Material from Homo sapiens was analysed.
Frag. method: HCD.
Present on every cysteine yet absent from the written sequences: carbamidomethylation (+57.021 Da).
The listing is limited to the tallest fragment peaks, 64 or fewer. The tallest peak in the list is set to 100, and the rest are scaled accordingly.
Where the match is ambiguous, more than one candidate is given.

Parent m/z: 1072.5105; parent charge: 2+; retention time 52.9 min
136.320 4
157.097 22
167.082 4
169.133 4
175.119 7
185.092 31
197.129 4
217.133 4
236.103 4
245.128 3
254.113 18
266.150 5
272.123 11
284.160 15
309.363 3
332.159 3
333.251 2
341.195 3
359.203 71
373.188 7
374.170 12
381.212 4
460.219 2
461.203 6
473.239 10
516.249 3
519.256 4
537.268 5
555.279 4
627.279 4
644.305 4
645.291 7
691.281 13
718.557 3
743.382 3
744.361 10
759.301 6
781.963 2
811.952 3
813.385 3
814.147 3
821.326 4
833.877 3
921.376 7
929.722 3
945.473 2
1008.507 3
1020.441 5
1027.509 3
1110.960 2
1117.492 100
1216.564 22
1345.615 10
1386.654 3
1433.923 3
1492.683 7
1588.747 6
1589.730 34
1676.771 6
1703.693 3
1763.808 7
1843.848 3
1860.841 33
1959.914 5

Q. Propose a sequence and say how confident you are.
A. SPVPSSPFQ(deam)VPVTEGCDPSR (90%)

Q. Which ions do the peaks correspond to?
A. 157.097 -> a2; 167.082 -> b2-H2O; 169.133 -> int(PV-CO); 175.119 -> y1; 185.092 -> b2; 197.129 -> int(PV); 245.128 -> y2-NH3; 254.113 -> int(PSS-H2O); 266.150 -> b3-H2O; 272.123 -> int(PSS); 284.160 -> b3; 332.159 -> int(SPF); 341.195 -> y3-H2O; 359.203 -> y3; 374.170 -> int(PFQ(deam)); 381.212 -> b4; 461.203 -> int(SPFQ(deam)); 473.239 -> int(PFQ(deam)V); 516.249 -> int(PSSPF); 537.268 -> b6-H2O; 555.279 -> b6; 645.291 -> int(PSSPFQ(deam)); 691.281 -> y6; 921.376 -> y8; 1020.441 -> y9; 1027.509 -> b10; 1117.492 -> y10; 1216.564 -> y11; 1345.615 -> y12; 1492.683 -> y13; 1589.730 -> y14; 1676.771 -> y15; 1860.841 -> y17; 1959.914 -> y18

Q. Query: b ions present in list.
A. b2, b3, b4, b6 and b10.